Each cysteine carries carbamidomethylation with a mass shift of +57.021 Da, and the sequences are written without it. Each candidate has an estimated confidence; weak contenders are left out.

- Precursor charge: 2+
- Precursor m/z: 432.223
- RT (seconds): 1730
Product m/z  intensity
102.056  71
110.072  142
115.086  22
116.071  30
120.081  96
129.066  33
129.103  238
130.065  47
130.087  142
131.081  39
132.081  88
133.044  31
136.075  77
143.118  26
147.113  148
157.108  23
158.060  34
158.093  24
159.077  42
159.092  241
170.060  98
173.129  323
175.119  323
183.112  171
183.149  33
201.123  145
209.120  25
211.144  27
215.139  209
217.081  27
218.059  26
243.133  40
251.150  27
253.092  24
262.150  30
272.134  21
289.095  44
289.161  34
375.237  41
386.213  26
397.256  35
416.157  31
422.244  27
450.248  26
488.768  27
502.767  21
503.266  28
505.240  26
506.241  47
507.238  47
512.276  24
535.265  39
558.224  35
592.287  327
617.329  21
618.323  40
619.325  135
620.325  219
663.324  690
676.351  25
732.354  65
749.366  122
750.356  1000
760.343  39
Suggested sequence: ISAGCLSR
Conf.: 99%
Mods: only the fixed ones | Share of listed intensity explained: 52% | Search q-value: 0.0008 | From protein: Nuclear receptor-interacting protein 2 (NRIP2, Q9BQI9) | Protein positions: 184-191 | Measured neutral mass: 862.431 Da
Assigned peaks:
y1 175.12
y2 262.15
y3 375.24
y4 535.27
y5 592.29
y6 663.32
y7 750.36
b2 201.12
y1-H2O 157.11
y1-NH3 158.09
b2-H2O 183.11
a2 173.13
int AG 129.07
int SA-CO 131.08
int SA 159.08
int GC 218.06
int AGC 289.10
immonium C(cam) 133.04

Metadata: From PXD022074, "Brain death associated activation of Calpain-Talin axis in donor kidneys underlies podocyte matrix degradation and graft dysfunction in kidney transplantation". The sample comes from Homo sapiens. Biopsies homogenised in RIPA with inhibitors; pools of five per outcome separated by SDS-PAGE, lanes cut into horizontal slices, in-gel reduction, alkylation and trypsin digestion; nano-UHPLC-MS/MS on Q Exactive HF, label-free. Proteolytic enzyme: trypsin. The measurements were made on Q Exactive HF.